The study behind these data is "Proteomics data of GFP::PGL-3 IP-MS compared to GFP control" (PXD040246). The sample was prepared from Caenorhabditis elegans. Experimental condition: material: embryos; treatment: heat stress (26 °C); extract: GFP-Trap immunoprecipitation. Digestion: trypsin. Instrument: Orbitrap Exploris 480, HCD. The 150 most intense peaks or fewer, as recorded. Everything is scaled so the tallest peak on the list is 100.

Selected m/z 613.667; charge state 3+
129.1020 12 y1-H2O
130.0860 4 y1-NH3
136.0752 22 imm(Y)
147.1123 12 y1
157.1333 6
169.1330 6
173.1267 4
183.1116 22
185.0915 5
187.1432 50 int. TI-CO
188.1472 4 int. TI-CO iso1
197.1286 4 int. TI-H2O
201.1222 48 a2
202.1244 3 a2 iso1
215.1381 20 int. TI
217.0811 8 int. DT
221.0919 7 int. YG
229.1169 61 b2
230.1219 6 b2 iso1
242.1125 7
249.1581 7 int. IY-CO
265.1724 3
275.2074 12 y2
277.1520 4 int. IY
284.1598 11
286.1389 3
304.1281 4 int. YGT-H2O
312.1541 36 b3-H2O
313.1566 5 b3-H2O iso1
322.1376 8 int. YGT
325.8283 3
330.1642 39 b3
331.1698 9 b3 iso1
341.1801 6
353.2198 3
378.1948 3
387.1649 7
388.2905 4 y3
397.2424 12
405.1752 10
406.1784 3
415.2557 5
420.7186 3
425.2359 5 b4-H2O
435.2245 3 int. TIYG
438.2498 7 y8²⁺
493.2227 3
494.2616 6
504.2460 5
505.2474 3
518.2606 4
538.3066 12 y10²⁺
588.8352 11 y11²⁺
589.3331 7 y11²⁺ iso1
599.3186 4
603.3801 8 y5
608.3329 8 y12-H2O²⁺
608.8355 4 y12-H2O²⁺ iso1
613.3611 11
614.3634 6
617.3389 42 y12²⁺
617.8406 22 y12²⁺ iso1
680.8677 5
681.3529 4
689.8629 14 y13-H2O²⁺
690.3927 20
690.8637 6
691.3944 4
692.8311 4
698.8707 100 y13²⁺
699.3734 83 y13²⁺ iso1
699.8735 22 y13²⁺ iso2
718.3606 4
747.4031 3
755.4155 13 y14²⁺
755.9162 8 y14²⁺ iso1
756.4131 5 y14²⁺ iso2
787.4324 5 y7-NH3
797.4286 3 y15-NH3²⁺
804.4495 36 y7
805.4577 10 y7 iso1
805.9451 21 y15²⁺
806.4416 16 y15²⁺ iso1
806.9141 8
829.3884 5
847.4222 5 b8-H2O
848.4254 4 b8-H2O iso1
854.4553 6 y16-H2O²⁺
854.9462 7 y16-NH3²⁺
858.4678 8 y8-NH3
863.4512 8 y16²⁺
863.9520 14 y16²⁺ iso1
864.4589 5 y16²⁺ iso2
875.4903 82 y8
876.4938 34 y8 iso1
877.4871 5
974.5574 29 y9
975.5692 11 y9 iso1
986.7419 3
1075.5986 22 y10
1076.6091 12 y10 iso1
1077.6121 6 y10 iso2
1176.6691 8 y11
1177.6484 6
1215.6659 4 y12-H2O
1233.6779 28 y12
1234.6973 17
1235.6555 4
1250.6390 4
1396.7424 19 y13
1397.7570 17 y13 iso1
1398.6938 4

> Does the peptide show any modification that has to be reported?
Nope.

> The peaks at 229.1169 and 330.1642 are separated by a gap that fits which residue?
That is a gap of 101.0473, so it matches threonine (T) (residue mass 101.0477).

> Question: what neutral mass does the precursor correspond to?
The neutral mass is 1837.979 Da, from (m/z − 1.00728) × 3.

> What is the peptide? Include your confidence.
LDTIYGTTVANSSQLKK
Confidence in the match: 99%
Alternatives: none

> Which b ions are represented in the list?
b2 and b3.

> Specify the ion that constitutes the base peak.
The ion observed at m/z 698.8707 is y13²⁺. It represents the last 13 residues (YGTTVANSSQLKK), charge 2+.

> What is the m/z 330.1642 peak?
The annotation at m/z 330.1642 is b3, which stands for the first 3 residues (LDT), charge 1+.

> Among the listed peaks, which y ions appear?
y1, y2, y3, y5, y7, y8, y9, y10, y11, y12, y13, y14, y15 and y16.